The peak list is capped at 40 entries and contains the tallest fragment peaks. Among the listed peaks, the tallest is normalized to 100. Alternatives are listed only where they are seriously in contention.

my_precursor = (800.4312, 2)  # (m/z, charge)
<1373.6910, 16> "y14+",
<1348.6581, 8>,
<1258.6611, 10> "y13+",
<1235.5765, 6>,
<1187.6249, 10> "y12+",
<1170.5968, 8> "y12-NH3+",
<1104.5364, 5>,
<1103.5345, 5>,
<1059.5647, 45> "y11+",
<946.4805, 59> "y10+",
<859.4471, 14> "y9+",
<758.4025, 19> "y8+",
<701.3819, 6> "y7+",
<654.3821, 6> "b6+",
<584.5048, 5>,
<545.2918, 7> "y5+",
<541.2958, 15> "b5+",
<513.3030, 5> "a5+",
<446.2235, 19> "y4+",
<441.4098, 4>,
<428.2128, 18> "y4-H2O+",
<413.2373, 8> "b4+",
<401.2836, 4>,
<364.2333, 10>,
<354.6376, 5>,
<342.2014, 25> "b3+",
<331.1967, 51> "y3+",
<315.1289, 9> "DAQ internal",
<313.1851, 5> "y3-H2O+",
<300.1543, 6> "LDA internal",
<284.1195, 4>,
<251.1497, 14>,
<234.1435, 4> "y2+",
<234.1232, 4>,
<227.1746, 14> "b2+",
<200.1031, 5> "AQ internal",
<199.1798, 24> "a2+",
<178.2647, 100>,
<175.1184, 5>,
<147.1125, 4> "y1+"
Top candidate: LLDAQLSTGGVVDPSK (prob. 99%)
Modified residues: none; Share of listed intensity explained: 70%; Bonds covered: 13 of 15; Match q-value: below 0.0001; Neutral mass: 1598.848 Da

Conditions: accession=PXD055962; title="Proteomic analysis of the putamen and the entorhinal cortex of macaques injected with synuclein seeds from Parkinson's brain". Conditions of this sample: organism: Papio (baboon). Proteins were proteolysed with trypsin. Recorded with HCD fragmentation (instrument: Orbitrap Fusion Lumos).